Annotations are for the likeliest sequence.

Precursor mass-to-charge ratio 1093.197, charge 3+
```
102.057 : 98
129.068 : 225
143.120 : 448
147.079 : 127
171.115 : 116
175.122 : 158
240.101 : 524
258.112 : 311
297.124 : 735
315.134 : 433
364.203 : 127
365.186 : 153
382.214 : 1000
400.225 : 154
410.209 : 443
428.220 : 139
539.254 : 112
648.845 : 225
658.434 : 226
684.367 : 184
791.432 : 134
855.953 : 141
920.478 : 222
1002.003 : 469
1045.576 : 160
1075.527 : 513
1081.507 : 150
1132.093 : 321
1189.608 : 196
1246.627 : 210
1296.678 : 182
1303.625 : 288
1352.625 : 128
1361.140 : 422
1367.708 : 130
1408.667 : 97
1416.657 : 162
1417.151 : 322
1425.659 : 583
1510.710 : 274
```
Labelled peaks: 297.124 [b_3-H2O], 1425.659 [y_25++], 240.101 [b_2-H2O], 1075.527 [y_19++], 1002.003 [y_18++], 143.120 [internal-GI-CO], 410.209 [b_4-H2O], 315.134 [b_3], 1361.140 [y_24++], 1417.151 [y_25-NH3++], 1132.093 [y_20++], 258.112 [b_2], 1303.625 [y_23++], 1510.710 [y_27++], 658.434 [y_5], 648.845 [y_12++], 129.068 [internal-AG], 920.478 [y_17++], 1246.627 [y_22++], 1189.608 [y_21++], 684.367 [y_13++], 1296.678 [y_12], 1416.657 [y_25-H2O++], 1045.576 [y_9], 175.122 [y_1], 400.225 [a_4], 855.953 [y_16++], 428.220 [b_4], 791.432 [y_15++], 1367.708 [y_13], 1352.625 [y_24-NH3++], 171.115 [internal-GI], 539.254 [b_5-H2O], 102.057 [a_1]
Possible peptides:
  EQGIEDNNDLFYEETLAGGHGTNDKELLR (prob. 0.99)
Molecular formula: C139H213N39O53 | Monoisotopic mass: 3276.5171 Da | Residues the ladder does not order: E1-Q2, T15-L16, G18-H20, G21-D24, K25-L28

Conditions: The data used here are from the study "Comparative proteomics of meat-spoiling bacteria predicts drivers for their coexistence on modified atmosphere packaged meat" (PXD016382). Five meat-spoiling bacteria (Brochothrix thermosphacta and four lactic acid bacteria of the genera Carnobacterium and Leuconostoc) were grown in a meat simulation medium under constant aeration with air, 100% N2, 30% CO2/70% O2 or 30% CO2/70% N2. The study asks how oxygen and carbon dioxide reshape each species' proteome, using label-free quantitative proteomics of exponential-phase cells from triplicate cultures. Experimental condition: material: bacterial cells; medium: meat simulation medium; time: exponential growth phase. Proteolysis was carried out with trypsin. The measurements used Q Exactive HF-X as the mass spectrometer and HCD for fragmentation.